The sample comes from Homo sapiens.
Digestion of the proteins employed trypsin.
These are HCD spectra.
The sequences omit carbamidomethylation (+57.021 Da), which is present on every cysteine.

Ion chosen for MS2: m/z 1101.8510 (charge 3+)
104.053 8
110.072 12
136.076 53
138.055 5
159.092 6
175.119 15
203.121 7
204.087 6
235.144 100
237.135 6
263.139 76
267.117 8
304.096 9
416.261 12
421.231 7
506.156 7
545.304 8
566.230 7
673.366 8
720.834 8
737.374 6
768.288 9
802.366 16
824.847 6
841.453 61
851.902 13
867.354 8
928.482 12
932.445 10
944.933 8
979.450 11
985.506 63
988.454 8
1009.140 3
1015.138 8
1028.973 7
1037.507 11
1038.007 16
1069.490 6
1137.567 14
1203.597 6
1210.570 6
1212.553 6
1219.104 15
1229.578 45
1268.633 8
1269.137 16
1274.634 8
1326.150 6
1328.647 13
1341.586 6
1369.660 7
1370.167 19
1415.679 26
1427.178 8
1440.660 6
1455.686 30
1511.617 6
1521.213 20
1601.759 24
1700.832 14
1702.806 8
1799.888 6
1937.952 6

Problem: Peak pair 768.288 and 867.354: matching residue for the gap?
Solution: The distance between the peaks is 99.066, which fits the residue mass of valine (V), 99.068.

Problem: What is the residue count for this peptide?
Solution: Peptide length = 30 residues.

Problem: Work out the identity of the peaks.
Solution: 175.119 is y1 +R, 416.261 is y4 +AGL, 545.304 is y5 +E, 673.366 is y6 +Q, 841.453 is y8 +PA, 421.231 is y8^2, 928.482 is y9 +S, 985.506 is y10 +G, 1229.578 is y12 +ED, 1328.647 is y13 +V, 1415.679 is y14 +S, 1601.759 is y15 +W, 1700.832 is y16 +V, 1799.888 is y17 +V, 1037.507 is y19^2 +HH, 1137.567 is y21^2 +TV, 1219.104 is y22^2 +Y, 1268.633 is y23^2 +V, 1326.150 is y24^2 +D, 1369.660 is y25^2 +S, 1427.178 is y26^2 +D, 1455.686 is y27^2 +G, 1521.213 is y28^2 +M, 263.139 is b2 +VY, 566.230 is b5 +MGD, 768.288 is b7 +SD, 867.354 is b8 +V, 802.366 is b14^2, 1702.806 is b15 +V, 851.902 is b15^2, 944.933 is b16^2 +W, 988.454 is b17^2 +S, 1212.553 is y12-NH3, 979.450 is b17-H2O^2, 1028.973 is b18-H2O^2, 235.144 is a2, 237.135 is int(VH), 304.096 is int(MGD), 104.053 is imm M, 110.072 is imm H, 136.076 is imm Y, 159.092 is imm W, 1038.007 is y19^2 isotope, 1269.137 is y23^2 isotope, 1370.167 is y25^2 isotope

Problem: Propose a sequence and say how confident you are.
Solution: VYMGDSDVYTVHHVVWSVEDGSPAQEAGLR (99%)